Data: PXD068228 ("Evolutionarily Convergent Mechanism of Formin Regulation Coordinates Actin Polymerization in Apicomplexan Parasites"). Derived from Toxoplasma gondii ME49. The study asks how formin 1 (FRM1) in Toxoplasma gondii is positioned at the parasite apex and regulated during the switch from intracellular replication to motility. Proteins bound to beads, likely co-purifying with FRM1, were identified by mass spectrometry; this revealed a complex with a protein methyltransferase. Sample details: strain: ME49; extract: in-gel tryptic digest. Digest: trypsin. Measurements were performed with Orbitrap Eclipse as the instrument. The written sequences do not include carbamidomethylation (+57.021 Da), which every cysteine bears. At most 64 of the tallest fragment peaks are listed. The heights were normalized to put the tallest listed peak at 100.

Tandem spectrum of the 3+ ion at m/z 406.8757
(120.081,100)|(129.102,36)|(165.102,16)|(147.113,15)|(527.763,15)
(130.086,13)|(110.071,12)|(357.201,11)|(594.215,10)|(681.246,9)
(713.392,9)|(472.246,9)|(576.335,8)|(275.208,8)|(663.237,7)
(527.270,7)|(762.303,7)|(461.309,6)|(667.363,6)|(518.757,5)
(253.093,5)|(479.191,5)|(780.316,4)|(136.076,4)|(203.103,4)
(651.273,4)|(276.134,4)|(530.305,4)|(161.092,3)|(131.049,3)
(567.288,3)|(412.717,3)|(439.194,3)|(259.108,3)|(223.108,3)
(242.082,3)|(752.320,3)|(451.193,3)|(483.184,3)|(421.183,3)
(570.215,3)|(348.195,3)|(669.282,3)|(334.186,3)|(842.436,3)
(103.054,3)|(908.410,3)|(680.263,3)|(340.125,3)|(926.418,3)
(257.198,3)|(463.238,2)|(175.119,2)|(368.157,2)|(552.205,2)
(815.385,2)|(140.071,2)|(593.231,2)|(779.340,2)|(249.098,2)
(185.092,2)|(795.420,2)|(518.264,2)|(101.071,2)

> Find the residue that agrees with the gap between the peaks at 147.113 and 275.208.
The spacing comes out at 128.095. That corresponds to lysine (K), residue mass 128.095.

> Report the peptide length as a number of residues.
Peptide length = 10 residues.

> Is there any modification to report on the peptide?
Modifications to report: none.

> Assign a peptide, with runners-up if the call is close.
FQTEHDSVKK
Conf.: very high

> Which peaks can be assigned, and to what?
m/z 101.071: Q immonium
m/z 110.071: H immonium
m/z 120.081: F immonium
m/z 129.102: y1-H2O
m/z 130.086: y1-NH3
m/z 147.113: y1
m/z 253.093: int. HD
m/z 257.198: y2-H2O
m/z 259.108: b2-NH3
m/z 275.208: y2
m/z 276.134: b2
m/z 340.125: int. HDS
m/z 348.195: y6-H2O^2
m/z 357.201: y6^2
m/z 368.157: int. TEH
m/z 412.717: y7-H2O^2
m/z 439.194: int. HDSV
m/z 461.309: y4
m/z 463.238: y8-H2O^2
m/z 472.246: y8^2
m/z 483.184: int. TEHD
m/z 527.270: y9-H2O^2
m/z 527.763: y9-NH3^2
m/z 576.335: y5
m/z 713.392: y6
m/z 842.436: y7

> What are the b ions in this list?
b2.